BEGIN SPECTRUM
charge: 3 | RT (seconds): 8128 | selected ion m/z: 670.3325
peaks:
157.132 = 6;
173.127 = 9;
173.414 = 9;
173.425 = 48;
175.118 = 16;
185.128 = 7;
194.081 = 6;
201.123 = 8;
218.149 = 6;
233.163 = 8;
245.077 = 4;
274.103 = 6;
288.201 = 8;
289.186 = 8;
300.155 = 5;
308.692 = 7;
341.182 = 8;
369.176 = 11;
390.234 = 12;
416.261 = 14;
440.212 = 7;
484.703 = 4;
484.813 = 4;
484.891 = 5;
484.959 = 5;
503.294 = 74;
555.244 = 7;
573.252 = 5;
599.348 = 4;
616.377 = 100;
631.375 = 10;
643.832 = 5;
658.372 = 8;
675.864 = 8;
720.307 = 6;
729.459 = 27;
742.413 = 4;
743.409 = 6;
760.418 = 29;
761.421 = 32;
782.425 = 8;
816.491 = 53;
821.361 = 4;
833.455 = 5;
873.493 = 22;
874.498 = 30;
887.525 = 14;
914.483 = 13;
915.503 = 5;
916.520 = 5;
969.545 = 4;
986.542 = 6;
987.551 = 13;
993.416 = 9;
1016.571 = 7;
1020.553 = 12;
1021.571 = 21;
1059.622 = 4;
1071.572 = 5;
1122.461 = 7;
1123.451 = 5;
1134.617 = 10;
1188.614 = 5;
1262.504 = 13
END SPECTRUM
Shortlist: {"ESGLADFTGDEASILSQIR": "confident, 99%"}
Mods: none | Monoisotopic mass: 2007.9749 Da | Matched intensity: 53% | Backbone bonds with an ion: 13 of 18 | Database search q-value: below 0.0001 | Precursor neutral mass: 2007.976 Da
Assigned peaks:
175.118,y1+
288.201,y2+
416.261,y3+
503.294,y4+
616.377,y5+
308.692,y5++
729.459,y6+
816.491,y7+
887.525,y8+
1016.571,y9+
1188.614,y11+
274.103,b3+
573.252,b6+
720.307,b7+
821.361,b8+
993.416,b10+
1122.461,b11+
599.348,y5-NH3+
369.176,b4-H2O+
440.212,b5-H2O+
555.244,b6-H2O+
1262.504,b13-H2O+
157.132,int LA-CO
173.127,int SI-CO
185.128,int LA
201.123,int SI
245.077,int DE
300.155,int LAD

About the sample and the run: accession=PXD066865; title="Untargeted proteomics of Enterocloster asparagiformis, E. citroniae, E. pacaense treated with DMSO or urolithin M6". The digest was prepared with trypsin. Acquisition instrument: Orbitrap Fusion.